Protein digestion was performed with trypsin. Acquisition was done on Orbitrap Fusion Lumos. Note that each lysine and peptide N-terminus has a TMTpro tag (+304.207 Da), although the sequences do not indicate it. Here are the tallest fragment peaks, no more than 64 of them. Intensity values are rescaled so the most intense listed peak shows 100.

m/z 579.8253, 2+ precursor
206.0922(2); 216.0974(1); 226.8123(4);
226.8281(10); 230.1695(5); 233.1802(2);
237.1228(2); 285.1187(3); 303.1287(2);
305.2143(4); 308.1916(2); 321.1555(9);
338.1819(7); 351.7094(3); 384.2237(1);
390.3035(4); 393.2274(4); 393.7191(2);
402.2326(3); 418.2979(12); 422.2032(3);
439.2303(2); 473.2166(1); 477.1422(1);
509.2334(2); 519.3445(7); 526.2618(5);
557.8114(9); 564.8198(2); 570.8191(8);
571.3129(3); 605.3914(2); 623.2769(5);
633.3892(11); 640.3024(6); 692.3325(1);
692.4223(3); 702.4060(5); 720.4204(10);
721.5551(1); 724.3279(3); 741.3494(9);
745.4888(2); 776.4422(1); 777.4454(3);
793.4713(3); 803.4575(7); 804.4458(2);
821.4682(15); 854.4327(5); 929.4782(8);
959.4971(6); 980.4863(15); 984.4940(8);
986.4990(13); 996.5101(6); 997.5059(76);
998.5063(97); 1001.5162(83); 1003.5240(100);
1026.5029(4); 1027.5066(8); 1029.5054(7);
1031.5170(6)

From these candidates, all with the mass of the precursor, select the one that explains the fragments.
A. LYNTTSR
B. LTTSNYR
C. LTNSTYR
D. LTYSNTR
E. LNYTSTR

(C)

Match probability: 99%
Ions assigned:
m/z 821.4682: b5
m/z 418.2979: b1
m/z 633.3892: b3
m/z 720.4204: b4
m/z 741.3494: y6
m/z 321.1555: y2-NH3
m/z 570.8191: p-H2O²⁺
m/z 803.4575: b5-H2O
m/z 519.3445: b2
m/z 338.1819: y2
m/z 640.3024: y5
m/z 623.2769: y5-NH3
m/z 702.4060: b4-H2O
m/z 526.2618: y4
m/z 305.2143: intact tag
m/z 390.3035: a1
m/z 692.4223: a4
m/z 793.4713: a5
m/z 571.3129: p-NH3²⁺
m/z 724.3279: y6-NH3
m/z 285.1187: internal-TNS-H2O
m/z 422.2032: y3-NH3
m/z 509.2334: y4-NH3
m/z 439.2303: y3
m/z 303.1287: internal-TNS
m/z 804.4458: b5-NH3
m/z 605.3914: a3